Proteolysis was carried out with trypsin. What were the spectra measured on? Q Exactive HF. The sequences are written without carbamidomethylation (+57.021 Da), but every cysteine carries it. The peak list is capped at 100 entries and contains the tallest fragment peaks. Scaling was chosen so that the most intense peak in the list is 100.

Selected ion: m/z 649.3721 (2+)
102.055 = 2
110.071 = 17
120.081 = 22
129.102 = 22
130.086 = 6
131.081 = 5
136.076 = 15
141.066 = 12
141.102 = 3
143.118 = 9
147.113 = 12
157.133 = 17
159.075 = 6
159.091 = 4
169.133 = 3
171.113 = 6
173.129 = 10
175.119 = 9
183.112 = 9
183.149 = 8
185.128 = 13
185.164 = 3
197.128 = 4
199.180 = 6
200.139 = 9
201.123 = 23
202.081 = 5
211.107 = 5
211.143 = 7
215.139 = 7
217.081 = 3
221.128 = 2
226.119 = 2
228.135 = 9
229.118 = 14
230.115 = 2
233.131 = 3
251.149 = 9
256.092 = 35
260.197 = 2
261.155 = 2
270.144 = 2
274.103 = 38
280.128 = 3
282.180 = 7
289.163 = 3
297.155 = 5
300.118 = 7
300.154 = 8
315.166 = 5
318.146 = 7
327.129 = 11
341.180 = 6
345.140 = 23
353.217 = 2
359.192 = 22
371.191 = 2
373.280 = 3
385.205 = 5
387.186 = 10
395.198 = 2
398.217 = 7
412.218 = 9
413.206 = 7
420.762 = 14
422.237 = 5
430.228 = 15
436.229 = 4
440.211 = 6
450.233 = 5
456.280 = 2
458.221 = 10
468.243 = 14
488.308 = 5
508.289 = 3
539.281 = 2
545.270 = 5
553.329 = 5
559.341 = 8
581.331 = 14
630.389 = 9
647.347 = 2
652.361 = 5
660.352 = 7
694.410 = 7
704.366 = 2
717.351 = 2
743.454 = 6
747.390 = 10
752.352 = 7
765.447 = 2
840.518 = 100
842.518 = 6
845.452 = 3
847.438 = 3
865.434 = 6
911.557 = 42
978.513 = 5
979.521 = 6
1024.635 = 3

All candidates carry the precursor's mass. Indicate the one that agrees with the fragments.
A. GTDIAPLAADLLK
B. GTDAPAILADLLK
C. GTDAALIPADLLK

A

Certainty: 99%
Matched peaks: 129.102 is y1-H2O, 130.086 is y1-NH3, 131.081 is a2, 141.066 is b2-H2O, 147.113 is y1, 159.075 is b2, 256.092 is b3-H2O, 260.197 is y2, 274.103 is b3, 282.180 is internal-IAP, 300.154 is internal-DIA, 353.217 is internal-APLA, 359.192 is a4, 371.191 is internal-LAAD, 373.280 is y3, 387.186 is b4, 420.762 is y8^2, 430.228 is a5, 440.211 is b5-H2O, 456.280 is y9^2, 458.221 is b5, 468.243 is internal-PLAAD, 488.308 is y4, 559.341 is y5, 581.331 is internal-PLAADL, 630.389 is y6, 743.454 is y7, 840.518 is y8, 911.557 is y9, 1024.635 is y10